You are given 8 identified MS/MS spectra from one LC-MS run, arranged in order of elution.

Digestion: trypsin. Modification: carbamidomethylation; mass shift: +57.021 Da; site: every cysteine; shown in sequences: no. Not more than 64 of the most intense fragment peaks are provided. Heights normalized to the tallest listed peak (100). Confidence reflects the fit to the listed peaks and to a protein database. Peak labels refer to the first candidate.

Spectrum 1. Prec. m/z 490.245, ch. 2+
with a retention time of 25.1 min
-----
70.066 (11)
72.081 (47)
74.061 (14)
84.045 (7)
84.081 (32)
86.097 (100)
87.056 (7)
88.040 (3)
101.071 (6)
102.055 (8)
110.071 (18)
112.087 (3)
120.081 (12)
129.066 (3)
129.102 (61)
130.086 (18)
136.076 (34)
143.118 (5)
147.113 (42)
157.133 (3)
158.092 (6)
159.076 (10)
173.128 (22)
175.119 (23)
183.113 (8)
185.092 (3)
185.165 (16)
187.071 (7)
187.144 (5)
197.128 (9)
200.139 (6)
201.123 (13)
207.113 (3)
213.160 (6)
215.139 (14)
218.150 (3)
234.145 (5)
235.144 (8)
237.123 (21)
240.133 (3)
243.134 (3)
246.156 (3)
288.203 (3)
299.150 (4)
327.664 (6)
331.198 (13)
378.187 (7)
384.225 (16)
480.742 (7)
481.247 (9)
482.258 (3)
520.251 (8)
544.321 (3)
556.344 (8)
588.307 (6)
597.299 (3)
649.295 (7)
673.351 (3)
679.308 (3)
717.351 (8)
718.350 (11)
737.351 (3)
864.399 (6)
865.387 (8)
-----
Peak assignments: 147.113 is y1, 234.145 is y2, 331.198 is y3, 597.299 is y5, 299.150 is y5^2+, 327.664 is y6^2+, 378.187 is y7^2+, 520.251 is b5, 649.295 is b6, 129.102 is y1-18, 130.086 is y1-17, 737.351 is y7-18, 207.113 is b2-18, 84.045 is a1, 197.128 is a2, 70.066 is imm P, 74.061 is imm T, 84.081 is imm K-17, 86.097 is imm L/I, 101.071 is imm Q, 102.055 is imm E, 110.071 is imm H
Match: (pyro)-QLTGHEPSK
Probability correct: 99%
Also possible: -

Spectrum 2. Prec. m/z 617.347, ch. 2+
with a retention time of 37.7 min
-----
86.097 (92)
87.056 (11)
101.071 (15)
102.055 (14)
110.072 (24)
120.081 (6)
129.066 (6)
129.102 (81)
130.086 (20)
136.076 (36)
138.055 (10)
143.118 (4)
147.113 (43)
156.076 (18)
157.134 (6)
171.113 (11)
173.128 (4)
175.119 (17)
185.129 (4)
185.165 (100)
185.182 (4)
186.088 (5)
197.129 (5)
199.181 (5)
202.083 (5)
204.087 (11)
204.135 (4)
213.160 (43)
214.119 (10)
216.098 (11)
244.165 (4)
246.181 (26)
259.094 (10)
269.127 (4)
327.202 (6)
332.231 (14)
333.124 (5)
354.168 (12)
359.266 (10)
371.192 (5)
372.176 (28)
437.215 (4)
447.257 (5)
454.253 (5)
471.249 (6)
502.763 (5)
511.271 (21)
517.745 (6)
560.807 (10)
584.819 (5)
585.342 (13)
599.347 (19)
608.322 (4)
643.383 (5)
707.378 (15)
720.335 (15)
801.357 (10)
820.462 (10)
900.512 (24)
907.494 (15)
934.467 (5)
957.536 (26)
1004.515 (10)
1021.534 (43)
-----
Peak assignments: 147.113 is y1, 332.231 is y3, 447.257 is y4, 707.378 is y6, 820.462 is y7, 907.494 is y8, 454.253 is y8^2+, 1021.534 is y9, 511.271 is y9^2+, 560.807 is y10^2+, 213.160 is b2, 327.202 is b3, 129.102 is y1-18, 130.086 is y1-17, 643.383 is y6-64, 957.536 is y9-64, 1004.515 is y9-17, 502.763 is y9-17^2+, 185.165 is a2, 202.083 is internal-NS, 214.119 is internal-VN, 86.097 is imm L/I, 87.056 is imm N
Match: LVNSIM(ox)LDGKK
Probability correct: 99%
Also possible: -

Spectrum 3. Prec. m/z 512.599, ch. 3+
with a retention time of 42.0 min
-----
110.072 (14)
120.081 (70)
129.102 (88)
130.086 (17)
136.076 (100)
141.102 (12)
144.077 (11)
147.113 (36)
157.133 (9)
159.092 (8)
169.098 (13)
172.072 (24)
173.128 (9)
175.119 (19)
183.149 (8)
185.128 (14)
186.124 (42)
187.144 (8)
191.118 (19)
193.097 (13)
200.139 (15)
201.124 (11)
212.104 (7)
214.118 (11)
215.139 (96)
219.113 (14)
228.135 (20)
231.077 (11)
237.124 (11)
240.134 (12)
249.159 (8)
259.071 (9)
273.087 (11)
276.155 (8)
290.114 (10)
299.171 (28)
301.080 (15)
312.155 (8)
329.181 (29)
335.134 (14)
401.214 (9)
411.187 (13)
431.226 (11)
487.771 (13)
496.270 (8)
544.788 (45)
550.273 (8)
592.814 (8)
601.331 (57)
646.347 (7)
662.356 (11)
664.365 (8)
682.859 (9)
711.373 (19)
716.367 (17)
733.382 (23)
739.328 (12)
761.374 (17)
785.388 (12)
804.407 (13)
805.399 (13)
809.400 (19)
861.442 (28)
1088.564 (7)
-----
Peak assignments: 147.113 is y1, 276.155 is y2, 733.382 is y6, 861.442 is y7, 431.226 is y7^2+, 487.771 is y8^2+, 1088.564 is y9, 544.788 is y9^2+, 601.331 is y10^2+, 682.859 is y11^2+, 711.373 is y12^2+, 172.072 is b2, 335.134 is b3, 129.102 is y1-18, 130.086 is y1-17, 592.814 is y10-17^2+, 785.388 is b7-18, 144.077 is a2, 136.076 is imm Y
Match: NGYLNIQATREEK
Probability correct: 99%
Also possible: -

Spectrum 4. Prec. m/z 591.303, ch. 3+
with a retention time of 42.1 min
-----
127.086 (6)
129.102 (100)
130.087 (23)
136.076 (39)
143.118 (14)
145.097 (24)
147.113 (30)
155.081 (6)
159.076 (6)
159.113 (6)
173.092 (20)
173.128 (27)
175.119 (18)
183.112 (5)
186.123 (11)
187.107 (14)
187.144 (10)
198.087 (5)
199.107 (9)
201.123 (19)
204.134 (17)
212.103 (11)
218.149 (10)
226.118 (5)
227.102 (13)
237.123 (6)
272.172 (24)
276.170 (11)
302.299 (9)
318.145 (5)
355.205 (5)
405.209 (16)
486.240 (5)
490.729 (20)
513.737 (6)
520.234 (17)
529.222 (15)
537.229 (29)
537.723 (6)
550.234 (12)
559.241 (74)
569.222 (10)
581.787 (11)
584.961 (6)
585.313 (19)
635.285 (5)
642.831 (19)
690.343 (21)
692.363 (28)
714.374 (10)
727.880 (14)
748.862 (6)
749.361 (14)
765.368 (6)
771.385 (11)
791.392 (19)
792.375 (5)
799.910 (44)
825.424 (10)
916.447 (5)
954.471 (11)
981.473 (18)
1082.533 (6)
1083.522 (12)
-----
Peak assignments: 147.113 is y1, 204.134 is y2, 405.209 is y5, 520.234 is y6, 690.343 is y8, 791.392 is y9, 748.862 is y15^2+, 276.170 is b2, 1082.533 is b9, 129.102 is y1-18, 130.087 is y1-17, 186.123 is y2-18, 187.107 is y2-17
Match: FKSEKFDVTVADGGSGK
Probability correct: 90%
Also possible: -

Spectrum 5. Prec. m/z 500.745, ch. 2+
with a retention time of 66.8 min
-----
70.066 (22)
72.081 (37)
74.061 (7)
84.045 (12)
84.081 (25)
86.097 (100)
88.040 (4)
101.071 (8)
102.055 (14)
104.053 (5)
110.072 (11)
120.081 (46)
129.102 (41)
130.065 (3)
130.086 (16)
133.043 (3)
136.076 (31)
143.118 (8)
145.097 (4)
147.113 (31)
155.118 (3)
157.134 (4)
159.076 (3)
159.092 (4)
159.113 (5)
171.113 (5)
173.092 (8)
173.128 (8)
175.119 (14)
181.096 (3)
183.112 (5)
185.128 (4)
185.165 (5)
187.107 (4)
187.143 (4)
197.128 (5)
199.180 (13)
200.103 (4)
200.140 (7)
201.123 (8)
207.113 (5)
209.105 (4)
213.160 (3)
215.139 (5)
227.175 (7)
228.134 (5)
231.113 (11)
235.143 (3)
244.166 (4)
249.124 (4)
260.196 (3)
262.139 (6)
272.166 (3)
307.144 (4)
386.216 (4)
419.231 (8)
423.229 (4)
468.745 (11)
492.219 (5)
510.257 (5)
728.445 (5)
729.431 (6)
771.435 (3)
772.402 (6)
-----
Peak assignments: 147.113 is y1, 423.229 is y3, 510.257 is y4, 129.102 is y1-18, 130.086 is y1-17, 181.096 is b2-64, 468.745 is precursor-64^2+, 70.066 is imm P, 72.081 is imm V, 84.045 is imm E-18, 84.081 is imm K-17, 102.055 is imm E, 104.053 is imm M, 120.081 is imm F
Match: M(ox)PVFSFEK
Probability correct: 90%
Also possible: -

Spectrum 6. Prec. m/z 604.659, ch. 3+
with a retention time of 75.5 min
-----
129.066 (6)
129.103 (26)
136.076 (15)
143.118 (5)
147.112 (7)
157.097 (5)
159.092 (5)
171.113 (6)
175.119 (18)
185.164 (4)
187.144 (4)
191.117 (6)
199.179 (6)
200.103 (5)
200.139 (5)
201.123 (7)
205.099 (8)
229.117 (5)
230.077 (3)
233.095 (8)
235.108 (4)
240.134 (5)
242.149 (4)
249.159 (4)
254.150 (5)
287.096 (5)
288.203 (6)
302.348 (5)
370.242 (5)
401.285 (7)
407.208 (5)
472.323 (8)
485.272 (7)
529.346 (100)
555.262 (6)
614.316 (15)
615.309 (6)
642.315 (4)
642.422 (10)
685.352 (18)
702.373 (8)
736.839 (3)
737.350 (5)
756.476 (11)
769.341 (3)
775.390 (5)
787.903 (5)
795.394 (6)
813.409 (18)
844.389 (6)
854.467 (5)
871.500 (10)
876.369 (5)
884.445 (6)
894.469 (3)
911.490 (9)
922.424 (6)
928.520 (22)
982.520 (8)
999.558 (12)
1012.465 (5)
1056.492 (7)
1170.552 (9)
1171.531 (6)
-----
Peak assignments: 175.119 is y1, 288.203 is y2, 401.285 is y3, 472.323 is y4, 529.346 is y5, 642.422 is y6, 756.476 is y7, 871.500 is y8, 928.520 is y9, 999.558 is y10, 370.242 is b3, 485.272 is b4, 614.316 is b5, 685.352 is b6, 813.409 is b7, 407.208 is b7^2+, 884.445 is b8, 1056.492 is b10, 1170.552 is b11, 642.315 is b12^2+, 854.467 is y8-17, 911.490 is y9-17, 982.520 is y10-17, 240.134 is b2-17, 795.394 is b7-18, 129.066 is internal-AG, 143.118 is internal-IG-28, 171.113 is internal-IG, 200.103 is internal-AQ, 201.123 is internal-LD-28, 229.117 is internal-LD, 230.077 is internal-DN, 242.149 is internal-QL, 287.096 is internal-GDN
Match: KQLDEAQAGDNIGALLR
Probability correct: 99%
Also possible: -

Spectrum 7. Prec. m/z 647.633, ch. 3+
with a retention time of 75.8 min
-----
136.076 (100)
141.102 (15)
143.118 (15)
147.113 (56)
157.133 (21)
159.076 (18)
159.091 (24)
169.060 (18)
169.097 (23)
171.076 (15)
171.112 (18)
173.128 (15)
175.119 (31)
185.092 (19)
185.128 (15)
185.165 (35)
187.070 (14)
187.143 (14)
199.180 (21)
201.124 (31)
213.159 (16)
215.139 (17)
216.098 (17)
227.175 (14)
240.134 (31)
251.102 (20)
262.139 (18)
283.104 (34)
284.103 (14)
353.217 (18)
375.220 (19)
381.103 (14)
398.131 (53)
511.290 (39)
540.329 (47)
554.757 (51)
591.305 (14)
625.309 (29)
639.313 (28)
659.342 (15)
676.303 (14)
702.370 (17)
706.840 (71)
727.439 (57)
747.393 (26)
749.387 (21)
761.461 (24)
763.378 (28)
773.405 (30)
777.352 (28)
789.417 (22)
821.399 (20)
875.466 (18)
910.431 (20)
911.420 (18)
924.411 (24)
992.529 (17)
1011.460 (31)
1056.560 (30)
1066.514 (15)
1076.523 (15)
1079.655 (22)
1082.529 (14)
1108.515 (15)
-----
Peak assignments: 147.113 is y1, 262.139 is y2, 375.220 is y3, 747.393 is y7, 875.466 is y8, 625.309 is y11^2+, 706.840 is y12^2+, 763.378 is y13^2+, 187.070 is b2, 169.060 is b2-18, 283.104 is b3-18, 398.131 is b4-18, 159.076 is a2, 136.076 is imm Y
Match: EGNDLYNEMKESGVIDK
Probability correct: 99%
Also possible: -

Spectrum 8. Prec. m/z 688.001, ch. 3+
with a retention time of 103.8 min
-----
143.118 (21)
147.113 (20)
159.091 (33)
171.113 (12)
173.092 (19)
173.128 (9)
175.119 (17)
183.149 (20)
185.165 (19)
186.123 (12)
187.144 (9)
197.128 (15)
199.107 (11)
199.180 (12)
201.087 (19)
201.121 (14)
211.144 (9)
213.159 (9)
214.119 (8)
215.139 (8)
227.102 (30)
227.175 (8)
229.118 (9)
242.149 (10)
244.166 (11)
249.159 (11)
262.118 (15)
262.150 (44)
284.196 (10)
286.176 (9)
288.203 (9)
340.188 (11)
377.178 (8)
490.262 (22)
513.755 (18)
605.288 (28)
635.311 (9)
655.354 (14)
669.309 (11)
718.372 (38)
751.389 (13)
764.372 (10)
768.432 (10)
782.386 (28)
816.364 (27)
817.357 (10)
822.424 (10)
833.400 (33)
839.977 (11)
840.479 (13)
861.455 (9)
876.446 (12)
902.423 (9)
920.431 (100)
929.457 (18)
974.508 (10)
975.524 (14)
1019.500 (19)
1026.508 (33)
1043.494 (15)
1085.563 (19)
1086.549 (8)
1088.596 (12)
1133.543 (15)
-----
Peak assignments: 175.119 is y1, 262.150 is y2, 377.178 is y3, 490.262 is y4, 605.288 is y5, 718.372 is y6, 833.400 is y7, 920.431 is y8, 1019.500 is y9, 1133.543 is y10, 635.311 is b7, 782.386 is b8, 929.457 is b9, 1043.494 is b10, 902.423 is y8-18, 764.372 is b8-18, 186.123 is internal-GK, 201.121 is internal-DL-28, 214.119 is internal-NV, 229.118 is internal-DL, 262.118 is internal-FN
Match: GGKFGSTFFNVSDLDLDSR
Probability correct: 99%
Also possible: -